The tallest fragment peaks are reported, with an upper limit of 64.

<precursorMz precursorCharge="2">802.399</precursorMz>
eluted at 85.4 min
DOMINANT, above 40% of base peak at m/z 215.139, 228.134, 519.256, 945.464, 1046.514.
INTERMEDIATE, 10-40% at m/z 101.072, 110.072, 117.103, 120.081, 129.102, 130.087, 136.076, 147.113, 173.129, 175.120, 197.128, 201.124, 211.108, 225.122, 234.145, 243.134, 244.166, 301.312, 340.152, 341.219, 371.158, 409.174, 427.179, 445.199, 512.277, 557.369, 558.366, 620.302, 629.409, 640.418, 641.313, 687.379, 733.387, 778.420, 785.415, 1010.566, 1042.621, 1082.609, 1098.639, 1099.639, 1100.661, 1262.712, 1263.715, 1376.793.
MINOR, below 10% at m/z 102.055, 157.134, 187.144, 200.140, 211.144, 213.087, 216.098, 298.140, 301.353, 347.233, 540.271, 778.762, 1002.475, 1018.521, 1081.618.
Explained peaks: 102.055 [a1]; 129.102 [y1-H2O]; 130.087 [y1-NH3]; 147.113 [y1]; 215.139 [a2]; 225.122 [b2-H2O]; 243.134 [b2]; 340.152 [b3-H2O]; 427.179 [b4-H2O]; 519.256 [y4]; 540.271 [b5-H2O]; 620.302 [y5]; 641.313 [b6-H2O]; 733.387 [y6]; 945.464 [y8]; 1046.514 [y9]
Top candidate: ELDSITPDITPGW(diox)K, probability 85%
PTMs: dioxidation on W13
Molecular formula: C71H110N16O26
Theoretical neutral mass: 1602.7777 Da
Intensity explained: 38%
Bond coverage: 7 of 13
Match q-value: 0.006
Protein: MICOS complex subunit Mic60 (Immt, Q8CAQ8)
Location: 371-384
Taxon: Mus musculus
Precursor neutral mass: 1602.783 Da

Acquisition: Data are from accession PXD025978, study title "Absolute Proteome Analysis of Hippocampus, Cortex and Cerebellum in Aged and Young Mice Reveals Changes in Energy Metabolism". Organism(s): Mus musculus. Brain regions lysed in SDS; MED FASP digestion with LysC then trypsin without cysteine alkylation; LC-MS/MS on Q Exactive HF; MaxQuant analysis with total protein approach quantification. Recorded for this sample: strain: C57BL/10J; extract: SDS lysate, MED FASP LysC and trypsin digest. The proteins were cleaved with trypsin. Instrument = Q Exactive HF; fragmentation = HCD.